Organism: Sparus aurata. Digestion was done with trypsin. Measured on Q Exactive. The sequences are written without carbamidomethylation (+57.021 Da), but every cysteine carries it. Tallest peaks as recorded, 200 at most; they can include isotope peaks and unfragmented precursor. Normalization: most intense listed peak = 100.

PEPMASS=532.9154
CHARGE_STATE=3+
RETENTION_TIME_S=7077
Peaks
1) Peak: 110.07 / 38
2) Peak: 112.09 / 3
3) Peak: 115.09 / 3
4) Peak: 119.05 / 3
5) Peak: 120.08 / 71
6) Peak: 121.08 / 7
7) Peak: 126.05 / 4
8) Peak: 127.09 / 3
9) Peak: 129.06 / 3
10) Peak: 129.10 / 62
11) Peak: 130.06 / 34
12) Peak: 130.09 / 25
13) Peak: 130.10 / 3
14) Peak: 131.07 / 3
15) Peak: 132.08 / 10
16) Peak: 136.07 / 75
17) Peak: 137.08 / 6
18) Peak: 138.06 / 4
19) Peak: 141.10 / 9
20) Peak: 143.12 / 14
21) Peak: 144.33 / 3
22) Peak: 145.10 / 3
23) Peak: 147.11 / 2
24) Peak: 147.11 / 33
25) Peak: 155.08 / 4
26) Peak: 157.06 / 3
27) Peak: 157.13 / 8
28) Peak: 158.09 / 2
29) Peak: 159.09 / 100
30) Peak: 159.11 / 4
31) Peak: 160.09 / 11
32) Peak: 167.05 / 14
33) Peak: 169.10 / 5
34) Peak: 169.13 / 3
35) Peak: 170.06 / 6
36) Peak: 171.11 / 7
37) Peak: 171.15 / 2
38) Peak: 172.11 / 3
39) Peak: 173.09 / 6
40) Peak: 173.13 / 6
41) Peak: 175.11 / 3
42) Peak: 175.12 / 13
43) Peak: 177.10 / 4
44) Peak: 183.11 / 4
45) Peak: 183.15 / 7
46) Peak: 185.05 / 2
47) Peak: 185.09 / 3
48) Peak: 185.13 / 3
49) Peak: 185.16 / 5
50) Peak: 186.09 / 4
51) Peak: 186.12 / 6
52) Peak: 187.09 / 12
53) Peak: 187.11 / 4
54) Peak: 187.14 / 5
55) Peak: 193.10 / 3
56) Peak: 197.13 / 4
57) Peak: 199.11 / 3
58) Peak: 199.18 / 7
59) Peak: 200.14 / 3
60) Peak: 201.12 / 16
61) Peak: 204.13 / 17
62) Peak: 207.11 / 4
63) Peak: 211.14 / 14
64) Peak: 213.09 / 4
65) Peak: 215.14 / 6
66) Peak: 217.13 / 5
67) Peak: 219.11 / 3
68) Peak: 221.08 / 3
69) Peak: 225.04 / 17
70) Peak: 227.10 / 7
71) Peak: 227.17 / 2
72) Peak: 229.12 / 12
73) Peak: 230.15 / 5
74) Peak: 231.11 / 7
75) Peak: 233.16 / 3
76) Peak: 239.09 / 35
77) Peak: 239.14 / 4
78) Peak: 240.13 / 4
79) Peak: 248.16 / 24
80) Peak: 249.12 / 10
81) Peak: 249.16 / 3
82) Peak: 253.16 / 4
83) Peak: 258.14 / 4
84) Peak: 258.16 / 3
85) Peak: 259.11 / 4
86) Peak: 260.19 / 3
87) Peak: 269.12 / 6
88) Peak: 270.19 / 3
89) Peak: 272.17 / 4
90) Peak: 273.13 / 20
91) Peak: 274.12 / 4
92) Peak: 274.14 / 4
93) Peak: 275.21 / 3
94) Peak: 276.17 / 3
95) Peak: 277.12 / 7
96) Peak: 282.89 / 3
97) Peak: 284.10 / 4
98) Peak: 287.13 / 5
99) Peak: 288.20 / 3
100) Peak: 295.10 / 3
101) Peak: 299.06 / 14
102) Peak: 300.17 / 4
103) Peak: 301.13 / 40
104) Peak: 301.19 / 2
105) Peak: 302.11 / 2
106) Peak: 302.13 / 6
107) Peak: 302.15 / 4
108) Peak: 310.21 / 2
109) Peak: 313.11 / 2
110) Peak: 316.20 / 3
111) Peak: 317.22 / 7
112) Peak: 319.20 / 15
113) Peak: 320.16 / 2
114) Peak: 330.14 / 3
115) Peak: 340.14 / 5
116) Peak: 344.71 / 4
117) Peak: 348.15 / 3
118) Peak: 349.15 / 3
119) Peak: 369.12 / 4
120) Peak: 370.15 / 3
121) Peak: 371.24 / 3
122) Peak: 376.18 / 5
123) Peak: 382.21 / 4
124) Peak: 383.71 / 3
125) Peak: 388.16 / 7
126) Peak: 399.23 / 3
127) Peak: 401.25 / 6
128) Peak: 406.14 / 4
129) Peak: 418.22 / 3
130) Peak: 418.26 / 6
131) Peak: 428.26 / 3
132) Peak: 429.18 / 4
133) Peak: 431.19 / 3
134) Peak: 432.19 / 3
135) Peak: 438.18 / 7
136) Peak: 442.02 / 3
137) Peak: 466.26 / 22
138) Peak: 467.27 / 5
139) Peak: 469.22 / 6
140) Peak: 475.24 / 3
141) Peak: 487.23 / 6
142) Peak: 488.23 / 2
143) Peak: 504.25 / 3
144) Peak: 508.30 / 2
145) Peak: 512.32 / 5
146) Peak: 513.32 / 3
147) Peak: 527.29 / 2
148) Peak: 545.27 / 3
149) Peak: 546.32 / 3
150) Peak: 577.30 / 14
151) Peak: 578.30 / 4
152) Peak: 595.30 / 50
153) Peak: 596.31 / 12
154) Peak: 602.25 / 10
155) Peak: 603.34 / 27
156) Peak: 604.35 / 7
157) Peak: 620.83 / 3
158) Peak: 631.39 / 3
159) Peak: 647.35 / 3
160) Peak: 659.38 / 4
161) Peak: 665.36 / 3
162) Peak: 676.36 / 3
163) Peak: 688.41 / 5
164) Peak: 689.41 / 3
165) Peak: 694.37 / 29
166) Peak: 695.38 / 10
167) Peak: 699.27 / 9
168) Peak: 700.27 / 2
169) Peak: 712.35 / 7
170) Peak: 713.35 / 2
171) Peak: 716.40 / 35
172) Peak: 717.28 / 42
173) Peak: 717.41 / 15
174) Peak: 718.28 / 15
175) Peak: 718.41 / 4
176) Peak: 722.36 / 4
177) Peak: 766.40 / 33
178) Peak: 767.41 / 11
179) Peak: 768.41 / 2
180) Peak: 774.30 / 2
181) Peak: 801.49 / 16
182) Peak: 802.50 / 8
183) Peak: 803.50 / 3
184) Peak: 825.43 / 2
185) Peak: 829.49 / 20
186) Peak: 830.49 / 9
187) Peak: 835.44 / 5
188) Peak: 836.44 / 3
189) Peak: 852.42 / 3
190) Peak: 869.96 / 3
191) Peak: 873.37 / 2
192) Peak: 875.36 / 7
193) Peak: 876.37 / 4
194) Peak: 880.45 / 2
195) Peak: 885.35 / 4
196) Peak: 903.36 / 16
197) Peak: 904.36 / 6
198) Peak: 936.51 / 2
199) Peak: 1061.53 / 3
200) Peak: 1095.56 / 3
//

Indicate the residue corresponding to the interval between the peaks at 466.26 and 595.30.
Observed 129.04, residue mass 129.04, matched to glutamate (E).

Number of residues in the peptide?
Peptide length = 13 residues.

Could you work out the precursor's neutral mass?
Neutral mass: 1595.724 Da; formula: (m/z − 1.00728) × 3.

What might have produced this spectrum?
HYSVDDWVEFATK
Certainty: 0.99

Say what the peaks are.
110.07 imm. H | 120.08 imm. F | 121.08 imm. F isotope | 129.10 y1-H2O | 130.09 y1-NH3 | 130.10 y1-H2O isotope | 136.07 imm. Y | 137.08 imm. Y isotope | 145.10 internal-AT-CO | 147.11 y1 | 155.08 internal-AT-H2O | 159.09 imm. W | 159.11 internal-SV-CO | 160.09 imm. W isotope | 169.10 internal-SV-H2O | 173.09 internal-AT | 187.11 internal-SV | 201.12 internal-VE-CO | 219.11 internal-FA | 229.12 internal-VE | 230.15 y2-H2O | 248.16 y2 | 249.12 internal-EF-CO | 249.16 y2 isotope | 259.11 internal-EF-H2O | 273.13 a2 | 274.12 internal-DW-CO | 274.14 a2 isotope | 277.12 internal-EF | 301.13 b2 | 301.19 y3-H2O | 302.11 internal-DW | 302.13 internal-SVD | 302.15 internal-FAT-H2O | 319.20 y3 | 320.16 internal-FAT | 330.14 internal-EFA-H2O | 348.15 internal-EFA | 370.15 b3-H2O | 376.18 internal-VEF | 388.16 b3 | 466.26 y4 | 467.27 y4 isotope | 469.22 b4-H2O | 487.23 b4 | 488.23 b4 isotope | 577.30 y5-H2O | 578.30 y5-H2O isotope | 595.30 y5 | 596.31 y5 isotope | 602.25 b5 | 676.36 y6-H2O | 694.37 y6 | 695.38 y6 isotope | 699.27 b6-H2O | 700.27 b6-H2O isotope | 717.28 b6 | 718.28 b6 isotope | 875.36 a7 | 876.37 a7 isotope | 880.45 y7 | 885.35 b7-H2O | 903.36 b7 | 904.36 b7 isotope